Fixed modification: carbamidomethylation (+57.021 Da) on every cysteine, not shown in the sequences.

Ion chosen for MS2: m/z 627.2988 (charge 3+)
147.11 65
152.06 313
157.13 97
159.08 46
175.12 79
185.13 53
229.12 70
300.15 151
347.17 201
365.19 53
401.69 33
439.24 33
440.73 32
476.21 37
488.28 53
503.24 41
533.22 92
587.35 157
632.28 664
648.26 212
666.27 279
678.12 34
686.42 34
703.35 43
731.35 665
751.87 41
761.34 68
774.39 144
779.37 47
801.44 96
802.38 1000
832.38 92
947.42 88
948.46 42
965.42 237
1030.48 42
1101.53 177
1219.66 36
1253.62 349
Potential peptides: {"RMSQEVAIDALGDEW[Dioxidation]K": "90%"}
Formula: C79H126N22O29S; Calculated mass: 1878.8782 Da; Precursor error: -1.9 ppm; Explained intensity: 82%; Backbone bonds with an ion: 10 of 15; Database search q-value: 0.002; Precursor neutral mass: 1878.875 Da; Order not shown by the fragments: R1-Q4, G12-E14
Assigned peaks:
b7 802.38
b6 731.35
b5 632.28
b12-H2O 1253.62
y5 666.27
y8 965.42
y5-H2O 648.26
y2-H2O 347.17
b10 1101.53
int EVA 300.15
a7 774.39
int AI-CO 157.13
y7-H2O 832.38
y8-H2O 947.42
int EV 229.12
y6-H2O 761.34
y1 147.11
y2 365.19
int AI 185.13
y6 779.37
a6 703.35
b9 1030.48
b4 503.24
y3-H2O 476.21
b7++ 401.69

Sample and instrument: This sample is of Caenorhabditis elegans origin. Whole-worm lysate pulldown with biotinylated modified RNA baits; TCEP reduction, iodoacetamide alkylation, Lys-C/trypsin digestion, C18 desalting; nano RP-LC (50 cm EASY-Spray C18, 4 h gradient) on Q Exactive, DDA top-15 HCD; MaxQuant, iBAQ. Sample details: material: whole worm lysate, RNA bait pulldown; time: gravid adult; medium: NGM plates with E. coli HB101. Digestion: trypsin. The peptides were measured on Q Exactive. Charge deconvolution was applied to those fragments whose charge was readable.